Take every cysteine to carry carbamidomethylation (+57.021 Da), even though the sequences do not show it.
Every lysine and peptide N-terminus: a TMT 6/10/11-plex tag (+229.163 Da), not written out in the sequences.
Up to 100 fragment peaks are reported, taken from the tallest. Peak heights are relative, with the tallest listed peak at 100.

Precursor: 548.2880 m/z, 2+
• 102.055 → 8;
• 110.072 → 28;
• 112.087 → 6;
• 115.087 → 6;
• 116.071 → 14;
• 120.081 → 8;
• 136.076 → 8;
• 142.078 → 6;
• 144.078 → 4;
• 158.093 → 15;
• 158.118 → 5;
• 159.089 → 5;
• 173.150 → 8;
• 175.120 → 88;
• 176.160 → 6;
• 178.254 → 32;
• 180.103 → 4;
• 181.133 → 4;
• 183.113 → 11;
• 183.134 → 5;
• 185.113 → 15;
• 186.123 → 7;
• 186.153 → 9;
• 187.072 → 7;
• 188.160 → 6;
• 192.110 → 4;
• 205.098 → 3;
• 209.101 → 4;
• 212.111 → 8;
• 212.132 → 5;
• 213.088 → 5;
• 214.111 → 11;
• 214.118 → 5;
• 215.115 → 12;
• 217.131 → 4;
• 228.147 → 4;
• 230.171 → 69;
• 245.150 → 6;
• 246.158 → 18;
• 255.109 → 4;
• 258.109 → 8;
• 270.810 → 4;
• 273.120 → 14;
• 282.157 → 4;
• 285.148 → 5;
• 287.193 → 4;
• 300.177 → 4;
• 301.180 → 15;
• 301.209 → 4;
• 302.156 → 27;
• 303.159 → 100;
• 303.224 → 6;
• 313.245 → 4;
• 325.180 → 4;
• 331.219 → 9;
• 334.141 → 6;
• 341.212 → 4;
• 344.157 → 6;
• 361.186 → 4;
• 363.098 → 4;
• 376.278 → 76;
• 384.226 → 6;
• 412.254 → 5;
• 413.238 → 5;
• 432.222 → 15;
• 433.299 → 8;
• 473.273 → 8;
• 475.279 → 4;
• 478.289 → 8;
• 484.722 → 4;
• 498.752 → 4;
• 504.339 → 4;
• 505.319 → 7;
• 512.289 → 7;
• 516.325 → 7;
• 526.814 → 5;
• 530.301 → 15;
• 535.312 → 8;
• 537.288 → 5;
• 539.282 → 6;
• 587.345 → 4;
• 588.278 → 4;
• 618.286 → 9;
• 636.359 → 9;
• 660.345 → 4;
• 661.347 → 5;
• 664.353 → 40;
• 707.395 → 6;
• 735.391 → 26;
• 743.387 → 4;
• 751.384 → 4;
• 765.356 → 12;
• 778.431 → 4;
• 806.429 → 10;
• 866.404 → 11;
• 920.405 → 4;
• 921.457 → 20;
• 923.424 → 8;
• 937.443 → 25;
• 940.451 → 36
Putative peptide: TFGEAADR
Probability correct: 0.99
Alternatives: -
PTMs: only the fixed ones
Molecular formula: C44[13C]4H75N12[15N]O16
Error: +5.0 ppm
Intensity explained: 36%
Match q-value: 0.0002
Neutral mass: 1094.561 Da
Residues whose order the peaks leave open: none
Peaks accounted for:
- 175.12: y1+
- 230.17: whole tag
- 664.35: b4+
- 735.39: b5+
- 921.46: b7+
- 158.09: y1-NH3+
- 432.22: y4+
- 273.12: y2-NH3+
- 765.36: y7+
- 806.43: b6+
- 331.22: b1+
- 636.36: a4+
- 618.29: y6+
- 120.08: imm(F)
- 478.29: b2+
- 102.06: imm(E)
- 535.31: b3+
- 258.11: internal-GEA
- 539.28: parent-H2O++
- 707.40: a5+
- 112.09: imm(R-NH3)
- 344.16: y3-NH3+
- 303.22: a1+
- 334.14: internal-FGE
- 361.19: y3+
- 778.43: a6+

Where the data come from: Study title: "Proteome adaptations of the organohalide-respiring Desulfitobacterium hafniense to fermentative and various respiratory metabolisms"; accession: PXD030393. The sample derives from Desulfitobacterium hafniense DCB-2. Sample conditions: strain: DCB-2; material: cells; extract: OFF-Gel peptide fraction; fraction: 02. Protein digestion was performed with trypsin. Setup: Orbitrap Fusion Lumos, HCD.